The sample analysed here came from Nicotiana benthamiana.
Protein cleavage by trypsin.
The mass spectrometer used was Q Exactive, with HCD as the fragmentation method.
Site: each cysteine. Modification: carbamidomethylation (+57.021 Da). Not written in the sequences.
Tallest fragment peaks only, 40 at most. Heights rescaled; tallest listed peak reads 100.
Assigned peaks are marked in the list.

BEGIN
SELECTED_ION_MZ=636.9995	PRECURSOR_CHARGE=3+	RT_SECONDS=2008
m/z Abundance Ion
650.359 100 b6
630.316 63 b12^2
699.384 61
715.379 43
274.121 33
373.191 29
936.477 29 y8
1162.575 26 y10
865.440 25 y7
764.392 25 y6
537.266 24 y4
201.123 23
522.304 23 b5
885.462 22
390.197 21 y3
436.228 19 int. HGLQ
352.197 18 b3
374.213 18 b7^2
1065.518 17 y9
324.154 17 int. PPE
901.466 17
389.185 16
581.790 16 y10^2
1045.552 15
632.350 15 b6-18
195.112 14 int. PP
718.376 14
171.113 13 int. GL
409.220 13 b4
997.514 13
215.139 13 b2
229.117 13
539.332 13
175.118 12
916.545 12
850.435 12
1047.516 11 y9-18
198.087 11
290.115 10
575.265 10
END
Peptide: TLHGLQPPEATNLFNEK
Assignment confidence: very high, 99%
Modified residues: none
Precursor mass error: +1.3 ppm
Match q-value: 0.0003
Precursor neutral mass: 1907.977 Da
Stretches of unproven order: T1-L2, N15-K17